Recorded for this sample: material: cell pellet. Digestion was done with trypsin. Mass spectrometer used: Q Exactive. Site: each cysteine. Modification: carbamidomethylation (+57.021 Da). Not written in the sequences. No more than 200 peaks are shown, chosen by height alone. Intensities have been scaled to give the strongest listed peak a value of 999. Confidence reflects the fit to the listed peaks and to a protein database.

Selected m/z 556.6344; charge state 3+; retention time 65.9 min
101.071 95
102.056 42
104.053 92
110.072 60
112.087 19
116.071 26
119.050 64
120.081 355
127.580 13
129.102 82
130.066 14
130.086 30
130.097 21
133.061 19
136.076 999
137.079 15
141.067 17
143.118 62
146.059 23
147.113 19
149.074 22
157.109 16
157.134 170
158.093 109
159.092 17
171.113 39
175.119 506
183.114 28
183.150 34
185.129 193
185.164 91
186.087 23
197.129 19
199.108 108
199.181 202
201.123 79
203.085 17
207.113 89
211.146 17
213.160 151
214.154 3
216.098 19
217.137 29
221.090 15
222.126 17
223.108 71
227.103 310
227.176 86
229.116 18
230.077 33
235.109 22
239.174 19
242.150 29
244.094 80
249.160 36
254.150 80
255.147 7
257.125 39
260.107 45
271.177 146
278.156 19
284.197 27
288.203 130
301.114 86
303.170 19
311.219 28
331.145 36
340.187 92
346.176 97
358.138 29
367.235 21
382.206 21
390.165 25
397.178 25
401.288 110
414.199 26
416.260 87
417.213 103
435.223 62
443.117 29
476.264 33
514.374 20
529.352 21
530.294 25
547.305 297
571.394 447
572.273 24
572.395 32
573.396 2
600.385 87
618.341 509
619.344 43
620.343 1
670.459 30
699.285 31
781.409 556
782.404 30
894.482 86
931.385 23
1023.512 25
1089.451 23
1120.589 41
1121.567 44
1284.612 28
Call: IAISYPEIYAMQIR
Estimated probability: 99%
Competing matches: none found
Chemical formula: C77H122N18O21S; Calculated monoisotopic mass: 1666.8753 Da; Mass error: +3.7 ppm; Explained intensity: 60%; Bonds covered: 10 of 13; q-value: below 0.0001; Neutral mass: 1666.881 Da; Residues whose order the peaks leave open: I1-A2, I3-Y5
Identified fragments: 101.071 [imm Q]; 102.056 [imm E]; 104.053 [imm M]; 112.087 [imm R-NH3]; 136.076 [imm Y]; 137.079 [imm Y isotope]; 157.109 [y1-H2O]; 157.134 [a2]; 158.093 [y1-NH3]; 175.119 [y1]; 183.114 [int. IS-H2O]; 185.129 [b2]; 199.108 [int. PE-CO]; 201.123 [int. IS]; 203.085 [int. AM]; 207.113 [int. YA-CO]; 214.154 [int. QI-CO]; 227.103 [int. PE]; 235.109 [int. YA]; 242.150 [int. QI]; 260.107 [int. MQ]; 271.177 [y2-NH3]; 288.203 [y2]; 331.145 [int. AMQ]; 340.187 [int. PEI]; 367.235 [b4-H2O]; 390.165 [int. YPE]; 416.260 [y3]; 435.223 [int. AISY]; 530.294 [b5-H2O]; 547.305 [y4]; 618.341 [y5]; 619.344 [y5 isotope]; 620.343 [y5 2nd isotope]; 781.409 [y6]; 894.482 [y7]; 1023.512 [y8]; 1120.589 [y9]; 1121.567 [b10]
Probably co-isolated: LLDQGIAGDNVGLLLR, 3+, precursor 556.32. Ions: 227.176 [b2]; 401.288 [y3]; 514.374 [y4]; 571.394 [y5]; 670.459 [y6]